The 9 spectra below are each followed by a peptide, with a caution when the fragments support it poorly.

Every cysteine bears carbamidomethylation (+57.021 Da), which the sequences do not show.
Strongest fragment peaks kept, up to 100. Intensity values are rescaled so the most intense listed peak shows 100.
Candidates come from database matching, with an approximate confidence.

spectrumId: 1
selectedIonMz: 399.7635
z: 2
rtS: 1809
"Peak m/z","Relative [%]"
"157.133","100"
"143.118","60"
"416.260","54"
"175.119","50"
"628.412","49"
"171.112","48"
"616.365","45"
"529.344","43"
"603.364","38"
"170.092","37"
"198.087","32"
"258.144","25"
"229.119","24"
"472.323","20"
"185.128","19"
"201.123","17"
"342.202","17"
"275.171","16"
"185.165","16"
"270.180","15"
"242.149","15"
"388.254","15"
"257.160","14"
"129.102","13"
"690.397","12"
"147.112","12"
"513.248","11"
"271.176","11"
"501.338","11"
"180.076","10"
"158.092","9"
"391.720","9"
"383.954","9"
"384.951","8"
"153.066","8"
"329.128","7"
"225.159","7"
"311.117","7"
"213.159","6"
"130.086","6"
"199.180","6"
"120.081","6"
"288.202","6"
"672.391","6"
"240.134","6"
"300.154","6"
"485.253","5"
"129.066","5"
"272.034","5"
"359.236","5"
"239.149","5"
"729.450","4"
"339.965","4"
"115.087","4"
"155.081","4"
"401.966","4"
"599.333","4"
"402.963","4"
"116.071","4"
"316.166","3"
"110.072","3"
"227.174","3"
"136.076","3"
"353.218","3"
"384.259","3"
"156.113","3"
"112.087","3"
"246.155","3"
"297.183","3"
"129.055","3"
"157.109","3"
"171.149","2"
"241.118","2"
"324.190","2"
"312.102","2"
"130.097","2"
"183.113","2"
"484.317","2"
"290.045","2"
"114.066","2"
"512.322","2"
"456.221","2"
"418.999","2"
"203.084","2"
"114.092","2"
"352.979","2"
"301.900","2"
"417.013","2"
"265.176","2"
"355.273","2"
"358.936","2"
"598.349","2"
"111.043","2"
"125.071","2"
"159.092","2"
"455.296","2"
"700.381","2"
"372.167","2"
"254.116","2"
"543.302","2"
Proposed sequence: AVVLGIAR (prob. 0.90)
Ions assigned:
175.119  y1
246.155  y2
359.236  y3
416.260  y4
529.344  y5
265.176  y5++
628.412  y6
171.112  b2
270.180  b3
157.109  y1-H2O
158.092  y1-NH3
512.322  y5-NH3
143.118  a2
242.149  internal GIA
112.087  imm R-NH3

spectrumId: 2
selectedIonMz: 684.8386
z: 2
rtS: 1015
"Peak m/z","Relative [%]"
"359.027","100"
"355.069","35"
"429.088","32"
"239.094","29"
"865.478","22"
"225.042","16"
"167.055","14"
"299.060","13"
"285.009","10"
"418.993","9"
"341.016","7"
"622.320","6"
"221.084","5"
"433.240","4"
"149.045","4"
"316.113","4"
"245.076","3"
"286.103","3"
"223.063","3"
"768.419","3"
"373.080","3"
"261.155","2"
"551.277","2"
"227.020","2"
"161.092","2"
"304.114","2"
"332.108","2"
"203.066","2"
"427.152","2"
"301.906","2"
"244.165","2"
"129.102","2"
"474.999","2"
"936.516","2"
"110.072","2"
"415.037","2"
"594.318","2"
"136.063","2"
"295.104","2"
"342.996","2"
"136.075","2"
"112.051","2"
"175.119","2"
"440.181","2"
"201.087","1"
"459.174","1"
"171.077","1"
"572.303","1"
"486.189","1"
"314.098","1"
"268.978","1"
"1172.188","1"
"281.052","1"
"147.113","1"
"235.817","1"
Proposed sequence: none found

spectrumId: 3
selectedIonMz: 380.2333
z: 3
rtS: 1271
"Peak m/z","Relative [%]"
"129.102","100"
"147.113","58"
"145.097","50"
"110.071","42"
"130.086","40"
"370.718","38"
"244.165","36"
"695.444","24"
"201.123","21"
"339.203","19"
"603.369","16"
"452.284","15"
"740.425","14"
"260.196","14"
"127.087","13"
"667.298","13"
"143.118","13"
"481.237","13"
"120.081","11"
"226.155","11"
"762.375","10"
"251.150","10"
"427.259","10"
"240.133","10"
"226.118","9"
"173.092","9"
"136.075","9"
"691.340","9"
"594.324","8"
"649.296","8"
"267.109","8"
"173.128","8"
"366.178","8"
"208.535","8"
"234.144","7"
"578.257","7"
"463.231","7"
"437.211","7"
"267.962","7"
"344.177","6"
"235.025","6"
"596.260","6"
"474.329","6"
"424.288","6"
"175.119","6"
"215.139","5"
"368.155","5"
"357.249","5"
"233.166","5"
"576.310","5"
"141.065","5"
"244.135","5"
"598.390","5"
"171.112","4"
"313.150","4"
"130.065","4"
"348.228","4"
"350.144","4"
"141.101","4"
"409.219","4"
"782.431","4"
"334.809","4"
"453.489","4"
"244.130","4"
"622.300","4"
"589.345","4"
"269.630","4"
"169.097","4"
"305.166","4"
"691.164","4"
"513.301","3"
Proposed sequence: LSDKPAAVLPK (prob. 0.95)
Ions assigned:
147.113  y1
244.165  y2
357.249  y3
598.390  y6
695.444  y7
348.228  y7++
513.301  y10++
201.123  b2
782.431  b8
129.102  y1-H2O
130.086  y1-NH3
226.155  y2-H2O
594.324  b6-H2O
173.128  a2
240.133  internal PAA
339.203  internal PAAV
452.284  internal PAAVL

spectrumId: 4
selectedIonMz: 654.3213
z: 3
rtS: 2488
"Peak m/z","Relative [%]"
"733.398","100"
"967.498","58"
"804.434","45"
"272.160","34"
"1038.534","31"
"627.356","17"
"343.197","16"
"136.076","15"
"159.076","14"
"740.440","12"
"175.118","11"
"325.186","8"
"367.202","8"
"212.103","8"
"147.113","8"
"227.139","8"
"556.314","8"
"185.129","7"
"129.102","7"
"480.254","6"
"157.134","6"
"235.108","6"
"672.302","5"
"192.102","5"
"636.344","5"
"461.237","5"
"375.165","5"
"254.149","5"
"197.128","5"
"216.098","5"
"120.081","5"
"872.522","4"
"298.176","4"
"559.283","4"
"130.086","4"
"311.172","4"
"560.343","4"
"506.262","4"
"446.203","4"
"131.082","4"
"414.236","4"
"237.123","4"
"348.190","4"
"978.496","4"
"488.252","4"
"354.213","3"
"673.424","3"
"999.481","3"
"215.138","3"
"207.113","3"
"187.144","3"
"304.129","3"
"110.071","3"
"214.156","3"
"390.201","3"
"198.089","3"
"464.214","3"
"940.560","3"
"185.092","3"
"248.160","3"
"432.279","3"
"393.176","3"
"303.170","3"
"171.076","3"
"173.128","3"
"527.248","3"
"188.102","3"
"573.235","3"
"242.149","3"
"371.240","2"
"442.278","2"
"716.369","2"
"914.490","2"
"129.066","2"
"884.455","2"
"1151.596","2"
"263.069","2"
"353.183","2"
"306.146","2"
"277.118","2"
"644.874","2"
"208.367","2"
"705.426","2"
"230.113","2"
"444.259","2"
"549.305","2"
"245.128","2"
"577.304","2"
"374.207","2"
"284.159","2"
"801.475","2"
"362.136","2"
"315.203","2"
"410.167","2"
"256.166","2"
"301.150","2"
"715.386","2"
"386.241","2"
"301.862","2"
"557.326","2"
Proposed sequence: NPDM(+15.99)VVM(+15.99)DSSIIANAPVR (prob. 0.90)
Ions assigned:
175.118  y1
371.240  y3
442.278  y4
556.314  y5
627.356  y6
740.440  y7
940.560  y9
212.103  b2
573.235  b5
672.302  b6
354.213  y3-NH3
410.167  b4-CH4SO

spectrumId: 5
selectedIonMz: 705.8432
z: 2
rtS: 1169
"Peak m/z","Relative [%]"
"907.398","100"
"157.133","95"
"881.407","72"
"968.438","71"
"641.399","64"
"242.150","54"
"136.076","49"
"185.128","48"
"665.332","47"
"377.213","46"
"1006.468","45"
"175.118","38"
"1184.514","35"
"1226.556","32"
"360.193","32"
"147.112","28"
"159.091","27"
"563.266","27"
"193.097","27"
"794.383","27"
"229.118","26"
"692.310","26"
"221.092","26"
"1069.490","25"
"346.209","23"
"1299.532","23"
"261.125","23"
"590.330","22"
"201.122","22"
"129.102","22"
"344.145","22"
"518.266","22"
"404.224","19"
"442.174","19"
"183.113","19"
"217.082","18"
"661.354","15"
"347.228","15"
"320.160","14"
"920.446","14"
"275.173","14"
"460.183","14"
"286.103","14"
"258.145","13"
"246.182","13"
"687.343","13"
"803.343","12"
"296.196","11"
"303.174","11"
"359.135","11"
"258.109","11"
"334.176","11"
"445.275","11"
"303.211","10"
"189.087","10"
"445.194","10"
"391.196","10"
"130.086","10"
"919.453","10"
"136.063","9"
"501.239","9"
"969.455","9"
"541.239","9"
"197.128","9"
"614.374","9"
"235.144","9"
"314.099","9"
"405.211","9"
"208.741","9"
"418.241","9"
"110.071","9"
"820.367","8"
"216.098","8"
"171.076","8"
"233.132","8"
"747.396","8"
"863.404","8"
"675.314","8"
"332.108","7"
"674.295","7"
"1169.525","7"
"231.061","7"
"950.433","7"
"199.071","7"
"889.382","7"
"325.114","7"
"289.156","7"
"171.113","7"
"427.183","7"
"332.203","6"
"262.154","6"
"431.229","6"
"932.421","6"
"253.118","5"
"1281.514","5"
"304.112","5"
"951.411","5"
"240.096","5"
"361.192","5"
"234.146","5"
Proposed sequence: ALGYVSQEGETEK (prob. 0.99)
Ions assigned:
147.112  y1
563.266  y5
692.310  y6
820.367  y7
907.398  y8
1006.468  y9
1169.525  y10
1226.556  y11
185.128  b2
242.150  b3
405.211  b4
129.102  y1-H2O
130.086  y1-NH3
258.145  y2-H2O
674.295  y6-H2O
803.343  y7-NH3
889.382  y8-H2O
445.194  y8-H2O++
157.133  a2
320.160  internal GYV
334.176  internal LGY
136.076  imm Y

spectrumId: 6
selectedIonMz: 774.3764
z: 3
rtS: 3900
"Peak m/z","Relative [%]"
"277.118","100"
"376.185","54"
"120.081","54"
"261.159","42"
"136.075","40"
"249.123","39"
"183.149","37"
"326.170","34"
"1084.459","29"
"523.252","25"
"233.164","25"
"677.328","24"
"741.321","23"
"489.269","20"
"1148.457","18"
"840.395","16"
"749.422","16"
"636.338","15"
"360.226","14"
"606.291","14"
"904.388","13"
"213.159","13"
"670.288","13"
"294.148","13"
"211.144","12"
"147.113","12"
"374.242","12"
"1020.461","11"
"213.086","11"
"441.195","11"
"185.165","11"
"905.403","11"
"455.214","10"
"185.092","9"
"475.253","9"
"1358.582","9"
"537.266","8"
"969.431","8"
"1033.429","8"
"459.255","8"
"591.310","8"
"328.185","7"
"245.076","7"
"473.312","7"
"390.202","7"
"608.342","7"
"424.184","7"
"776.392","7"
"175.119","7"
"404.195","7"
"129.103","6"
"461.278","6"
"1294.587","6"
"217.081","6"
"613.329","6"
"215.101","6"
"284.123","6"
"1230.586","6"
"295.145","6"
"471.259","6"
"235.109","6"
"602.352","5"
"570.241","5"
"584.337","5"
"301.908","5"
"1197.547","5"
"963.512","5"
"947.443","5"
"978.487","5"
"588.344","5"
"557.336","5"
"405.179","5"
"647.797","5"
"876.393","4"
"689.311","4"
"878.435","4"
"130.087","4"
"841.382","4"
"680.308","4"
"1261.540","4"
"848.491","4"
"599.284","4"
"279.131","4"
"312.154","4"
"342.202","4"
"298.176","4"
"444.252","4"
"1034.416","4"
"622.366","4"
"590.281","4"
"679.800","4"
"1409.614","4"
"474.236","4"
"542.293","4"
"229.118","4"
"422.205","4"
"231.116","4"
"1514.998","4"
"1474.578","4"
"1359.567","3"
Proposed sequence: none found

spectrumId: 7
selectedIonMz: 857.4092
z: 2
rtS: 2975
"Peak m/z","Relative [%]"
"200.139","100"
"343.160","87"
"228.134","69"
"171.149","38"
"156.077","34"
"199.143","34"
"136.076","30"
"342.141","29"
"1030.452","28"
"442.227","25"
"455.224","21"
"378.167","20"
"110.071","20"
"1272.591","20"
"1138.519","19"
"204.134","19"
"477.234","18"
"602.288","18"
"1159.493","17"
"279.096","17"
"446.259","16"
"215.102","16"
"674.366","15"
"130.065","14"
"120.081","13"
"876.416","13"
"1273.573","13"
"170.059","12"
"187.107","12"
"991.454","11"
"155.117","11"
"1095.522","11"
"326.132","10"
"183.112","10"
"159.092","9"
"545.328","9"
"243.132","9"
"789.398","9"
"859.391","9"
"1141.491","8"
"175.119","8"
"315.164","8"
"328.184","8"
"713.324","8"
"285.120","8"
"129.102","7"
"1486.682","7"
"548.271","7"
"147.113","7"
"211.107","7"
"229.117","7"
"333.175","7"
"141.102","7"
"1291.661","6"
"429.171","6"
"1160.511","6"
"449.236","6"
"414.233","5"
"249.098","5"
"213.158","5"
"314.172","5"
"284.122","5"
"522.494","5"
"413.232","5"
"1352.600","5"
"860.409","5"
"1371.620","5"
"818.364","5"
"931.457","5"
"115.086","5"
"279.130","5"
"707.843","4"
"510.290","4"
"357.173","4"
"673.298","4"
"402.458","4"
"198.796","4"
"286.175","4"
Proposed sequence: unidentified

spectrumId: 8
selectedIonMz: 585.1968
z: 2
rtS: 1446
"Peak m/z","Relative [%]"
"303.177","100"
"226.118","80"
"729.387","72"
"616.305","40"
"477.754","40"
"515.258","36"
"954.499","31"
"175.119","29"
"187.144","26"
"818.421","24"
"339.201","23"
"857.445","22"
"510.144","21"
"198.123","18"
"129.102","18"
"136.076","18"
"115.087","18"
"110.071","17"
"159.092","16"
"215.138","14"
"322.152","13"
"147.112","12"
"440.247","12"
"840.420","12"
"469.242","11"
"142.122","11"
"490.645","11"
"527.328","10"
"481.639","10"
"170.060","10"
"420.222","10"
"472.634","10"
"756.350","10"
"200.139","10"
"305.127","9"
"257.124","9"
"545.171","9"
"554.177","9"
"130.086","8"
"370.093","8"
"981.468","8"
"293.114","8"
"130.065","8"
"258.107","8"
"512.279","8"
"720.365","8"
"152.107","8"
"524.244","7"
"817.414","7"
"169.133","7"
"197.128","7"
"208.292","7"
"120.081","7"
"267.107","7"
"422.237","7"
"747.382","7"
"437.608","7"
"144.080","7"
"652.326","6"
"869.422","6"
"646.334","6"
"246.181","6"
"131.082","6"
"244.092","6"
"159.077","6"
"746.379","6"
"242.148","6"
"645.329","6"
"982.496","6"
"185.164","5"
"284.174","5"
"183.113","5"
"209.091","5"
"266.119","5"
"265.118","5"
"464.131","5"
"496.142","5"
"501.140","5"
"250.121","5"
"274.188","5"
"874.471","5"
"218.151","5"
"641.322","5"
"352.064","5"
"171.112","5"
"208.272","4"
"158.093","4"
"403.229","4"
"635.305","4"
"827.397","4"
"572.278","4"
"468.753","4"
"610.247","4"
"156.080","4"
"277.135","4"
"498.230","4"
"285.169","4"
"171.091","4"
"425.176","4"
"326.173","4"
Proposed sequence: not identified

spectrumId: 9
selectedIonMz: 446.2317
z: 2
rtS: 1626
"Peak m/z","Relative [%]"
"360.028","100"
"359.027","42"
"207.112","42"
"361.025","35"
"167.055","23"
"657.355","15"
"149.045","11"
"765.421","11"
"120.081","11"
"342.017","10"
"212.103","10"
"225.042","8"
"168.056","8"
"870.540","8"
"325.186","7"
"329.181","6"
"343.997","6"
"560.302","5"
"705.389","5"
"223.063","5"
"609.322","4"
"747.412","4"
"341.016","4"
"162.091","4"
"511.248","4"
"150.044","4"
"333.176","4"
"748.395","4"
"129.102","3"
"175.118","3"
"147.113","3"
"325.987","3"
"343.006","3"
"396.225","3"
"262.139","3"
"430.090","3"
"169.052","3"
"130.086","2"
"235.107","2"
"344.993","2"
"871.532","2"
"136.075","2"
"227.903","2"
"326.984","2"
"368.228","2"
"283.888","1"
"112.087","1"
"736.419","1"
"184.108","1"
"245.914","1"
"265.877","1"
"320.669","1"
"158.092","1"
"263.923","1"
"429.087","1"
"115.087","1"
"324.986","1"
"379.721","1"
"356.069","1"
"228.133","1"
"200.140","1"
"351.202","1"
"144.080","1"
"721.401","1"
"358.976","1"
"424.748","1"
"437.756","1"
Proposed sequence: SFPNLADK (prob. 0.70)
Ions assigned:
147.113  y1
262.139  y2
333.176  y3
560.302  y5
657.355  y6
329.181  y6++
235.107  b2
129.102  y1-H2O
130.086  y1-NH3
320.669  y6-NH3++
207.112  a2
325.186  internal PNL
396.225  internal PNLA
511.248  internal PNLAD
120.081  imm F

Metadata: The protease used was trypsin. Instrument: Q Exactive (fragmentation by HCD).